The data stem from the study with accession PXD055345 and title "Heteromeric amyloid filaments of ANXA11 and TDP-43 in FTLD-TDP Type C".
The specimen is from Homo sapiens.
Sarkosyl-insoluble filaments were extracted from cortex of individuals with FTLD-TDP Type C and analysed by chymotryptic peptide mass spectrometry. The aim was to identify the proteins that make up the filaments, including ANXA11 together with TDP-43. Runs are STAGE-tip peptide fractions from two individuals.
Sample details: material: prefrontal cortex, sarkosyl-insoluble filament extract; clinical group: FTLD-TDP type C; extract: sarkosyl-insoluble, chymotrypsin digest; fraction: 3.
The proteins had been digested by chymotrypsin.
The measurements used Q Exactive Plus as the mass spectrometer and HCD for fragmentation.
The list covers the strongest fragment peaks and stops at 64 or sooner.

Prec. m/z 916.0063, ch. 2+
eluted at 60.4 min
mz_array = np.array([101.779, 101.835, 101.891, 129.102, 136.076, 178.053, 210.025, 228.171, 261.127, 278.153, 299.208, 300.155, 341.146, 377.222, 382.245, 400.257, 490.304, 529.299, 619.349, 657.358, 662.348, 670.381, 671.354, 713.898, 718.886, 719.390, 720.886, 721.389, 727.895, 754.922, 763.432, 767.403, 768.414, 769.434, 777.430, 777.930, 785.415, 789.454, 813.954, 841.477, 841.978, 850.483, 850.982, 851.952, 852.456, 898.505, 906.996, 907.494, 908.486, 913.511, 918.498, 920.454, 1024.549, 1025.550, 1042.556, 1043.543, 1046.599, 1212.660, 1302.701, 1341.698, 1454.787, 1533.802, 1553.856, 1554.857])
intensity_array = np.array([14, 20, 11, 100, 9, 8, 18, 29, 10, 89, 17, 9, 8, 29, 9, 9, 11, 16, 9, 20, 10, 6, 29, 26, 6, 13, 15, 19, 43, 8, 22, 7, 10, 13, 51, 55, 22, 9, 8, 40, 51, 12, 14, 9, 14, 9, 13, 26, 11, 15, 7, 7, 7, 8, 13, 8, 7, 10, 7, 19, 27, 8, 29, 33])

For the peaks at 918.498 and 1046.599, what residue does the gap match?
Subtraction gives 128.101, which matches the residue mass of lysine (K) (128.095).

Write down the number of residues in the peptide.
16 residues long.

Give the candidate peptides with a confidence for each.
KGITEQQKEGLEIVKM
Probability: 99%
Other candidates: none found

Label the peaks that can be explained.
* 278.153 = y2
* 777.930 = b14^2+i
* 841.978 = b15^2+i
* 777.430 = b14^2
* 727.895 = b13^2
* 841.477 = b15^2
* 1554.857 = b14+i
* 1553.856 = b14
* 671.354 = b12^2
* 228.171 = internal VK
* 377.222 = y3
* 1454.787 = b13
* 907.494 = parent-17^2
* 785.415 = b7
* 657.358 = b6
* 1341.698 = b12
* 299.208 = b3
* 529.299 = b5
* 913.511 = b8
* 852.456 = y15^2+i
* 719.390 = b13-17^2
* 1042.556 = b9
* 906.996 = parent-18^2
* 490.304 = y4
* 261.127 = y2-17
* 662.348 = b12-18^2
* 1212.660 = b11
* 382.245 = b4-18
* 400.257 = b4
* 789.454 = y7
* 300.155 = internal EGL
* 851.952 = y15^2
* 619.349 = y5
* 1025.550 = b9-18+i
* 1024.549 = b9-18
* 767.403 = b7-18
* 918.498 = y8
* 1046.599 = y9
* 1302.701 = y11
* 718.886 = b13-18^2

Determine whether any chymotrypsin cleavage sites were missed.
No cut occurred after L11, so the count is 1.

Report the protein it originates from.
X-ray repair cross-complementing protein 5 (XRCC5, P13010), residues 195 to 210.

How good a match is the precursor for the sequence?
Calculated m/z: 916.0033; error: +3.3 ppm.

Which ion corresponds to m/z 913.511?
The peak at m/z 913.511 comes from b8, that is, the first 8 residues (KGITEQQK), charge 1+.